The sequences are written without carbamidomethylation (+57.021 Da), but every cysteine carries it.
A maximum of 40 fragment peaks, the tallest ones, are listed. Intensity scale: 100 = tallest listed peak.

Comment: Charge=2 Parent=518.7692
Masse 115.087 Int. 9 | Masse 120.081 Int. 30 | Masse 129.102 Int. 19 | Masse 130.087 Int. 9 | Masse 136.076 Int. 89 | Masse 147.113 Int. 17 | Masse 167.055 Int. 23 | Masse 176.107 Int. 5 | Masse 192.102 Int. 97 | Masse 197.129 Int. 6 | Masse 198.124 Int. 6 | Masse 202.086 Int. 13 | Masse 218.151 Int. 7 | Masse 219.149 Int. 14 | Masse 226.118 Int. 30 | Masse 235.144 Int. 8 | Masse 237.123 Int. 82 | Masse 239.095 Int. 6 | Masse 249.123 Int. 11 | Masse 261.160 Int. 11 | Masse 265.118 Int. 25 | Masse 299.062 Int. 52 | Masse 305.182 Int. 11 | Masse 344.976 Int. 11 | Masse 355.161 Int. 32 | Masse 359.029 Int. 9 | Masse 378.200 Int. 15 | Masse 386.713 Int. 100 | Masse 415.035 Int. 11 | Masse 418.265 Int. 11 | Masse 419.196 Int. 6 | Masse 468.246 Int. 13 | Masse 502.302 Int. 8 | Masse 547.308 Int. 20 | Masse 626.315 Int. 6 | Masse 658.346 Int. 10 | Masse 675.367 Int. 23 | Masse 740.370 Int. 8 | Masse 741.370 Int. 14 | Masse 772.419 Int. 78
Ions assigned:
- y1, 147.113
- y2, 218.151
- y3, 305.182
- y4, 418.265
- y5, 547.308
- y6, 675.367
- y7, 772.419
- y7^2, 386.713
- b2, 265.118
- y1-H2O, 129.102
- y1-NH3, 130.087
- y6-NH3, 658.346
- y7-NH3^2, 378.200
- a2, 237.123
- int(PQ-CO), 198.124
- int(PQ), 226.118
- int(PQE), 355.161
- int(PQEI), 468.246
- int(PQEISA), 626.315
- immonium Y, 136.076
What it could be:
  YTPQEISAK, secure, 99%
Mods: none
Chemical formula: C46H73N11O16
Calculated monoisotopic mass: 1035.5237 Da
Explained intensity: 63%
Bonds covered: 7 of 8
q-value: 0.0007
Precursor neutral mass: 1035.524 Da

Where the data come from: The proteins were cleaved with trypsin. The mass spectrometer used was Q Exactive HF, with HCD as the fragmentation method.